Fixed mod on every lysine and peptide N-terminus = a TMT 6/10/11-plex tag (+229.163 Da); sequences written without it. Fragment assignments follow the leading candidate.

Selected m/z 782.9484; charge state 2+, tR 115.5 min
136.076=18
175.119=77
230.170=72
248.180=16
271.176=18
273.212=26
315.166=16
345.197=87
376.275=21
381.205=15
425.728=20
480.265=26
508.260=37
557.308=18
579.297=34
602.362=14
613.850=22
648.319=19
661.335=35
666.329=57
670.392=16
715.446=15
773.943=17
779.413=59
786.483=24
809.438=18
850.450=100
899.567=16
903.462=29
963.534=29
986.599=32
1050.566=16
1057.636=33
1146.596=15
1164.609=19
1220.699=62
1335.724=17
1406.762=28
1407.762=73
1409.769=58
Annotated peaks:
immonium Y: 136.076
y1: 175.119
intact tag: 230.170
y2-17: 271.176
int(LSN): 315.166
b1: 345.197
a2: 480.265
b2: 508.260
b3: 579.297
y5: 602.362
b4-18: 648.319
b4: 666.329
y6: 715.446
precursor-18^2: 773.943
b5: 779.413
y7: 786.483
b6: 850.450
y8: 899.567
b7: 963.534
y9: 986.599
b8: 1050.566
y10: 1057.636
b9-18: 1146.596
b9: 1164.609
y11: 1220.699
Best match: DYASLALSNLLR (0.99)
Precursor error: -0.1 ppm
Intensity explained: 69%
Bonds covered: 10 of 11
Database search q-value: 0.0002
Source protein: Probable arginine--tRNA ligase, cytoplasmic (ArgRS, Q9VXN4)
Protein positions: 174-185
Protein's organism: Drosophila melanogaster
Precursor neutral mass: 1563.882 Da
Order taken from the database: none

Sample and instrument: Organism(s): Drosophila melanogaster. Experimental condition: run type: fraction series; strain: w1118; material: thorax (skeletal muscle), male; mixed conditions: age 1 week and 8 weeks; fraction: 8. Protease: trypsin. The mass spectrometer used was Orbitrap Fusion, with HCD as the fragmentation method.